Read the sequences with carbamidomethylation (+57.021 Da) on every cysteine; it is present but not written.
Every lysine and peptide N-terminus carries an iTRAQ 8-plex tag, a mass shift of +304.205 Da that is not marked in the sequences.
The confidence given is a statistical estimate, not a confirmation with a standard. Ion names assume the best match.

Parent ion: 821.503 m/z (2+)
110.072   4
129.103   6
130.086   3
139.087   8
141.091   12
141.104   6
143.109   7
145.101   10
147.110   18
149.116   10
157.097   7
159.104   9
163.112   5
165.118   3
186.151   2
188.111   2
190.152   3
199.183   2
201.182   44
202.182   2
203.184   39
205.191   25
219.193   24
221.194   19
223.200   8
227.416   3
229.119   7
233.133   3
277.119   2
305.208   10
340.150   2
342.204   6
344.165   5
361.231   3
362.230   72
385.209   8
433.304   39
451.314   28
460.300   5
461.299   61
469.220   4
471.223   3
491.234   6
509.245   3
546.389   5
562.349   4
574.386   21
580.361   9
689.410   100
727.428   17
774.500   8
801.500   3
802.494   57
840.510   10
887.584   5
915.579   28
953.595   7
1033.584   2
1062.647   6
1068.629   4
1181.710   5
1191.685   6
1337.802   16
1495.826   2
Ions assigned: {"y1+": 451.314, "y2+": 580.361, "y3+": 727.428, "y4+": 840.510, "y5+": 953.595, "y6+": 1068.629, "y7+": 1181.710, "b1+": 362.230, "b2+": 461.299, "b3+": 574.386, "b4+": 689.410, "b5+": 802.494, "b6+": 915.579, "b7+": 1062.647, "b8+": 1191.685, "y2-H2O+": 562.349, "a2+": 433.304, "a3+": 546.389, "a5+": 774.500, "a6+": 887.584, "int. ID": 229.119, "int. FE": 277.119, "int. IDL": 342.204}
Putative peptide: GVIDLIFEK 0.99
Chemical formula: C63[13C]14H128N16[15N]2O20
Calculated monoisotopic mass: 1640.9963 Da
Share of listed intensity explained: 59%
Bond coverage: 8 of 8
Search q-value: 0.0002
Precursor neutral mass: 1640.991 Da
Residues whose order the peaks leave open: none

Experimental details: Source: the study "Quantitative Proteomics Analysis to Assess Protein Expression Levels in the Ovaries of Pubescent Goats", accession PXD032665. Sample: Capra hircus. Digestion: trypsin. Data were collected on Q Exactive HF.